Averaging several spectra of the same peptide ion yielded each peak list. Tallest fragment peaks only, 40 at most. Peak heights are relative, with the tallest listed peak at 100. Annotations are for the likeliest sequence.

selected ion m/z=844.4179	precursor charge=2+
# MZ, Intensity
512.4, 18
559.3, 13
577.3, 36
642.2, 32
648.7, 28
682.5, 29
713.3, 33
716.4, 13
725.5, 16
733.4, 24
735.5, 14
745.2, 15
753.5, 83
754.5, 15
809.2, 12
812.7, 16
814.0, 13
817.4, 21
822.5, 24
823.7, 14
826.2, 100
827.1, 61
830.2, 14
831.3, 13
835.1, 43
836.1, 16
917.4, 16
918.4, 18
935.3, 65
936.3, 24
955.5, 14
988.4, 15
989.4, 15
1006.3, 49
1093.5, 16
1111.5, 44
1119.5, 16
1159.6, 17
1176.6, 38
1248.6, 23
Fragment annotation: 512.4 = b5, 559.3 = y5-H2O, 577.3 = y5, 682.5 = b7, 716.4 = y7-NH3 or b15-H2O^2+, 725.5 = a8 or b15^2+, 733.4 = y7, 735.5 = b8-H2O, 753.5 = b8, 754.5 = b8 isotope, 822.5 = b9-H2O, 835.1 = precursor-H2O^2+, 917.4 = y9-H2O, 918.4 = y9-NH3, 935.3 = y9, 936.3 = y9 isotope, 955.5 = b10, 989.4 = y10-NH3, 1006.3 = y10, 1111.5 = b12, 1119.5 = y11, 1176.6 = y12, 1248.6 = b13
Putative peptide: GDILLGLASDGVHSNGY, probability 0.99
Calculated monoisotopic mass: 1686.8213 Da | Explained intensity: 60% | Protein: Bifunctional purine biosynthetic protein ADE1 (ade1, P20772) | Position in protein: 610-626 | Taxon: Schizosaccharomyces pombe

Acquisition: Source organism: Schizosaccharomyces pombe. Peptides were fragmented with CID. Fragments were measured at unit resolution, so match them within 0.5 m/z.